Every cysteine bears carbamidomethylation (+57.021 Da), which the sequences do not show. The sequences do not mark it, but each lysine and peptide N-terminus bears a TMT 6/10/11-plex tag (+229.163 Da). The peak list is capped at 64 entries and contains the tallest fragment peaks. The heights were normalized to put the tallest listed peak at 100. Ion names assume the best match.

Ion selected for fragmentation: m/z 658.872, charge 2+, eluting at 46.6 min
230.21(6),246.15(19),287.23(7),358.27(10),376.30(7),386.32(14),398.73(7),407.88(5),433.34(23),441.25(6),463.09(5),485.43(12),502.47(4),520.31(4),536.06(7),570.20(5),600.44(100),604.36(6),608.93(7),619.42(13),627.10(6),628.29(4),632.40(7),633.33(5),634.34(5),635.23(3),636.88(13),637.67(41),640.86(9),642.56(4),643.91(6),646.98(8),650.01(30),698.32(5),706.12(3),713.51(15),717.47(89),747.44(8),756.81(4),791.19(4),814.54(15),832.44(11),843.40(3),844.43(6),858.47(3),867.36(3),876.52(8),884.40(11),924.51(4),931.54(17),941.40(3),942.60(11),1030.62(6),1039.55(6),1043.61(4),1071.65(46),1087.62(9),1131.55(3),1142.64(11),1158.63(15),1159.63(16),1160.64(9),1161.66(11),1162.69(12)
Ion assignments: 246.15: y2, 287.23: b1, 358.27: a2 or y3-NH3, 386.32: b2, 485.43: b3, 600.44: b4, 604.36: y5, 650.01: prec-H2O^2+, 713.51: b5, 717.47: y6, 814.54: b6, 832.44: y7, 924.51: b7-H2O, 931.54: y8, 942.60: b7, 1030.62: y9, 1043.61: a8, 1071.65: b8, 1142.64: b9
Matches:
1) GVVDLTQEAR	99%
Modifications: only the fixed ones | Molecular formula: C53[13C]4H98N15[15N]O19 | Calculated mass: 1315.7299 Da | Bond coverage: 9 of 9 | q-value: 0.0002 | Protein's organism: Homo sapiens | Order not fixed by the main ion series: none

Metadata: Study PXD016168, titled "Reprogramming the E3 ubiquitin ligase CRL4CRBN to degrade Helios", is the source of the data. The analysed material came from Homo sapiens. Experimental condition: run type: fraction series; strain: Jurkat; material: cells; health: T-cell acute lymphoblastic leukemia cell line; time: 4 hours; tmt channels: vehicle (DMSO) x3, ALV1 1 µM, ALV2 1 µM; fraction: 9. enzyme=trypsin. The measurements used Orbitrap Fusion Lumos as the mass spectrometer and CID for fragmentation. Fragment masses are of low resolution, good to about 0.5 m/z.